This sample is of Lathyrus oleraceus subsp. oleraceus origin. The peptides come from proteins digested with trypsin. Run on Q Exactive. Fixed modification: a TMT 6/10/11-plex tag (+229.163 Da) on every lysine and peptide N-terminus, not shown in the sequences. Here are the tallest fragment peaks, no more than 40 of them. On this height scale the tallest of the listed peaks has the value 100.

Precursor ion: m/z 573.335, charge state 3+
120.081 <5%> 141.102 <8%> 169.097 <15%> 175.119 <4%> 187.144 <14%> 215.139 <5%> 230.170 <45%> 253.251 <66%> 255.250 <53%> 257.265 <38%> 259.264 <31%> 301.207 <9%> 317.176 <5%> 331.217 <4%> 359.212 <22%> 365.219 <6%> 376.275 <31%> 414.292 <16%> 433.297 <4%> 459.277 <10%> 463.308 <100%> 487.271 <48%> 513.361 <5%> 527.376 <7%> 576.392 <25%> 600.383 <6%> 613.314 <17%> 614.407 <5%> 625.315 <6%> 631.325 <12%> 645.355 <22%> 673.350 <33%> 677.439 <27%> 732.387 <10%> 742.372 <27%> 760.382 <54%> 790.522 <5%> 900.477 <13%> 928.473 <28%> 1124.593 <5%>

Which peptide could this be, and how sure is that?
EQWSPALTISK
Confidence in the match: 99%

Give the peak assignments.
ion	m/z
internal-PA-CO	141.102
internal-PA	169.097
internal-LT-CO	187.144
internal-LT	215.139
whole tag	230.170
a1+	331.217
b1+	359.212
y1+	376.275
a2+	459.277
y2+	463.308
b2+	487.271
y3+	576.392
a3+	645.355
b3+	673.350
y4+	677.439
a4+	732.387
b4-H2O+	742.372
b4+	760.382
y5+	790.522
a6+	900.477
b6+	928.473
b8-H2O+	1124.593